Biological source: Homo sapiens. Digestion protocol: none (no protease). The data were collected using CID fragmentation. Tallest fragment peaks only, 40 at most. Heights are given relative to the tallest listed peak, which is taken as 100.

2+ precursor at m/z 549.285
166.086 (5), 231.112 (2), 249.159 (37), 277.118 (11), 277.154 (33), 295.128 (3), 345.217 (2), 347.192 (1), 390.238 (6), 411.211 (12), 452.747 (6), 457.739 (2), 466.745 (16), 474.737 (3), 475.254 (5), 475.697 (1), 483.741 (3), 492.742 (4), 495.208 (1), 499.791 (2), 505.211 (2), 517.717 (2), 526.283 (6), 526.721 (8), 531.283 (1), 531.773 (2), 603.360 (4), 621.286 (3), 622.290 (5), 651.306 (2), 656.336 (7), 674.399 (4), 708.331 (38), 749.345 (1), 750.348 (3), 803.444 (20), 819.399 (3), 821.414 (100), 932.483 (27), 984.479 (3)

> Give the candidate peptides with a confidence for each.
LYLGRAEEF
Est. probability: 99%

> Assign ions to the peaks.
821.41 y7, 708.33 y6, 249.16 a2, 277.15 b2, 932.48 b8, 803.44 b7, 466.75 b8^2, 411.21 y7^2, 277.12 y2-18, 390.24 b3, 166.09 y1, 492.74 y8^2, 603.36 b5, 674.40 b6, 984.48 y8, 295.13 y2, 483.74 y8-18^2, 457.74 b8-18^2, 651.31 y5, 495.21 y4
Likely also present: TYQDIQNTI [z=2] - 347.19 y3, 475.25 y4, 621.29 b5, 749.35 b6